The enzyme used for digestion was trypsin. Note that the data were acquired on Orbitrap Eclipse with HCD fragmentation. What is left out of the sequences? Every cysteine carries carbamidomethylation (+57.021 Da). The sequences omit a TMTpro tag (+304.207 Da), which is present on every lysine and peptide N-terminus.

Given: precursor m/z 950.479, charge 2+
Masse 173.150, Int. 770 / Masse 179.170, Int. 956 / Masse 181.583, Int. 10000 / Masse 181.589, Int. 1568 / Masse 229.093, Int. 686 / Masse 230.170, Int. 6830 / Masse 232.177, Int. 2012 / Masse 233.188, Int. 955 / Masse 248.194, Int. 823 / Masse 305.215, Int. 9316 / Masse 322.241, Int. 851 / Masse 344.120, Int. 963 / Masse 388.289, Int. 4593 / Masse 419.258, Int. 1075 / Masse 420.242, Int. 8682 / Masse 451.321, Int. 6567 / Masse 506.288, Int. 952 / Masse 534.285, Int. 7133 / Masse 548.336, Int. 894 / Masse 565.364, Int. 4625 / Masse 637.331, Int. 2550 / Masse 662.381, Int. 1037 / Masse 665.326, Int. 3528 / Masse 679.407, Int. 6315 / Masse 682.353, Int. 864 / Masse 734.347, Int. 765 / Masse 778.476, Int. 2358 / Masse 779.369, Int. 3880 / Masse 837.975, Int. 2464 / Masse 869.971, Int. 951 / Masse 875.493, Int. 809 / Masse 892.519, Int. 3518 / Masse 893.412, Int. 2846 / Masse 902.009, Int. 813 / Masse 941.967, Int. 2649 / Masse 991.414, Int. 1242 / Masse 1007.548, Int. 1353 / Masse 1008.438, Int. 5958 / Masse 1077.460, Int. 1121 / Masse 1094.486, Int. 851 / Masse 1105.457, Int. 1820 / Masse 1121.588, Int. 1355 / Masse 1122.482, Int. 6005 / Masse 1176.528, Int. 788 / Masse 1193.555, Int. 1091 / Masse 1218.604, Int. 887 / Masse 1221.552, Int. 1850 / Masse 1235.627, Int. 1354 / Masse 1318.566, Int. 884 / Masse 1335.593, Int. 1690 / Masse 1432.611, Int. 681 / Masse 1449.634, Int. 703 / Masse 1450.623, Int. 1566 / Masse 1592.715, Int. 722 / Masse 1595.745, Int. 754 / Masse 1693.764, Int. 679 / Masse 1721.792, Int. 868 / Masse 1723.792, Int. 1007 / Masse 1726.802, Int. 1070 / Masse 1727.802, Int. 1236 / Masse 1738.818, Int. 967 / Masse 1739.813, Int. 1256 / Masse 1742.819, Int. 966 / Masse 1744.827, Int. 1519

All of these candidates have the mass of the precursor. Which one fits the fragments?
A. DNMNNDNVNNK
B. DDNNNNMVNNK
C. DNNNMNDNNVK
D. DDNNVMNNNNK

Final answer: A, DNMNNDNVNNK.

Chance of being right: 99%
Interpreted peaks: internal-NN 229.093 | whole tag 305.215 | internal-NND 344.120 | b1 420.242 | y1 451.321 | a2 506.288 | b2 534.285 | y2-NH3 548.336 | y2 565.364 | a3 637.331 | y3-NH3 662.381 | b3 665.326 | y3 679.407 | y4 778.476 | b4 779.369 | y5-NH3 875.493 | y5 892.519 | b5 893.412 | parent-NH3^2 941.967 | b6-NH3 991.414 | y6 1007.548 | b6 1008.438 | a7 1094.486 | b7-NH3 1105.457 | y7 1121.588 | b7 1122.482 | a8 1193.555 | y8-NH3 1218.604 | b8 1221.552 | y8 1235.627 | b9-NH3 1318.566 | b9 1335.593 | b10-NH3 1432.611 | b10 1449.634